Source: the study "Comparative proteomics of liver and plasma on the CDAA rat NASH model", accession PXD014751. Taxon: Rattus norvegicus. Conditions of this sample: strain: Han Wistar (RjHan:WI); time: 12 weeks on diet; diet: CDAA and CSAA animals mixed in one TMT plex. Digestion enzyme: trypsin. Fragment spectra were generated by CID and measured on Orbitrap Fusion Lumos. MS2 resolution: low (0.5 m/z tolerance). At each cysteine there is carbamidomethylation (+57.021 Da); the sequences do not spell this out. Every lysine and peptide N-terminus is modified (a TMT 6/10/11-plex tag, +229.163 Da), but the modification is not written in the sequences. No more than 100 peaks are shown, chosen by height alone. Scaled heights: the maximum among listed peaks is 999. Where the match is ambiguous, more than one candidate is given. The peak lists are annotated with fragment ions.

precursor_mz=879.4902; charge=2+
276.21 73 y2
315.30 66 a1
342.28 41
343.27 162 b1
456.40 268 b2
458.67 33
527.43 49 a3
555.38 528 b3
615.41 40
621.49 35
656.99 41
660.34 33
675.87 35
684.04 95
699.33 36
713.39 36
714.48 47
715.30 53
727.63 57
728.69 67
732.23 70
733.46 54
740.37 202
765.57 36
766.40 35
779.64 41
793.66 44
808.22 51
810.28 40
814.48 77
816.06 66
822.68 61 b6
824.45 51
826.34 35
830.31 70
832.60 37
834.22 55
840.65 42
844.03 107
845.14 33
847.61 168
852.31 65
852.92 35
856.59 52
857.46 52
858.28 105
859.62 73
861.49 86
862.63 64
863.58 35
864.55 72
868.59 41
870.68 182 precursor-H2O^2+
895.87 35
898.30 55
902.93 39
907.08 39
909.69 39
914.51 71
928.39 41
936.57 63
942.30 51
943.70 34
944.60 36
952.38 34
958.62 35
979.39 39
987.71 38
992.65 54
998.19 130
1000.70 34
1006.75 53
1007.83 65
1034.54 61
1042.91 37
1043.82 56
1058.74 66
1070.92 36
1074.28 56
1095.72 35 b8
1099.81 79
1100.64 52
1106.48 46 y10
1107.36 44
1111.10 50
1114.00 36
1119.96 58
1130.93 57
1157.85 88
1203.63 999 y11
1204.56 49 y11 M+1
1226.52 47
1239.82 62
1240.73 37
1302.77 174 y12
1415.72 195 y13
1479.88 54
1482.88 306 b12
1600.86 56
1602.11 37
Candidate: IIVPGICIGNTDTR [0.99]
Mods: only the fixed ones | Chemical formula: C73[13C]4H133N20[15N]O23S | Monoisotopic mass: 1756.9708 Da | Error: -2.8 ppm | Explained intensity: 40% | Backbone bonds with an ion: 7 of 13 | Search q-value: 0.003 | Protein match: N-fatty-acyl-amino acid synthase/hydrolase PM20D1 (Pm20d1, A6IC31) | Measured neutral mass: 1756.966 Da | Residues whose order the peaks leave open: G5-I6, C7-I8, G9-D12, T13-R14